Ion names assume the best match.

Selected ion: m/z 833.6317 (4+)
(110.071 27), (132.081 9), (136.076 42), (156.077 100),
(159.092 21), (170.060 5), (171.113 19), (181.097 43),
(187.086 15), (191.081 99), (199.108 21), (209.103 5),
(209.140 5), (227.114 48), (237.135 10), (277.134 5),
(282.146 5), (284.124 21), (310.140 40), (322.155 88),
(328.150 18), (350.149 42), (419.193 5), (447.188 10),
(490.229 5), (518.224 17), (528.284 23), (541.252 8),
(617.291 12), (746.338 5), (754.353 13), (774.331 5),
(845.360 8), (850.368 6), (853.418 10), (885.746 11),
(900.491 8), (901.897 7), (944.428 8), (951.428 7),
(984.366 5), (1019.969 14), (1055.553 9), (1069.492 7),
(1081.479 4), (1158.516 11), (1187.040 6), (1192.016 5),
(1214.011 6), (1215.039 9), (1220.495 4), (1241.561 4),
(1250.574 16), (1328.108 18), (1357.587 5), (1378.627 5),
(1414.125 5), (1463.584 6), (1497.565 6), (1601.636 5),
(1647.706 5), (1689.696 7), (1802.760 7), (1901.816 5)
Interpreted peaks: y1+ (156.077), y2+ (227.114), y9+ (1055.553), y9++ (528.284), y14+ (1689.696), y14++ (845.360), y16++ (951.428), y17++ (1019.969), y18++ (1069.492), y23++ (1328.108), y23+++ (885.746), y26++++ (746.338), b2+ (350.149), b6+ (774.331), b15++ (901.897), b18++ (1081.479), y2-H2O+ (209.103), b24-H2O++ (1414.125), a2+ (322.155), internal-AV (171.113), internal-PT-H2O (181.097), internal-PT (199.108), internal-VH-CO (209.140), internal-VH (237.135), internal-EPG (284.124), internal-PTE-H2O (310.140), internal-PTE (328.150), internal-PGEY (447.188), internal-PGEYA (518.224), internal-PGEYAV (617.291), immonium H (110.071), immonium Y (136.076), immonium W (159.092)
Candidates, best first:
#1 YWPTEPGEYAVHVIC[Carbamidomethyl]DDEDIRDSPFIAH 90%
Modified residues: carbamidomethylation on C15
Formula: C150H211N37O48S
Calculated mass: 3330.4928 Da
Precursor error: +1.5 ppm
Backbone bonds with an ion: 12 of 27
Protein's organism: Homo sapiens
Observed mass: 3330.498 Da

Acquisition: In terms of species, the sample is from Homo sapiens. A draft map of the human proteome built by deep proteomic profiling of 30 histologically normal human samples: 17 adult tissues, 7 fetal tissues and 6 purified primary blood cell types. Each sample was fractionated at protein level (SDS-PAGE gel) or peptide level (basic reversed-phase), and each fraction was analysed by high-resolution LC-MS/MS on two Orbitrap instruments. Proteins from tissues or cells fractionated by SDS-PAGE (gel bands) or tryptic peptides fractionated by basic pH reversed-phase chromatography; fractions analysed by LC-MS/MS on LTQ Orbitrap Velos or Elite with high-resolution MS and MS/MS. Sample details: clinical group: histologically normal; time: adult; material: urinary bladder; extract: basic reversed-phase peptide fractionation; method: basic reversed-phase fractionation, LTQ Orbitrap Elite; fraction: 10. The experiment used HCD for fragmentation.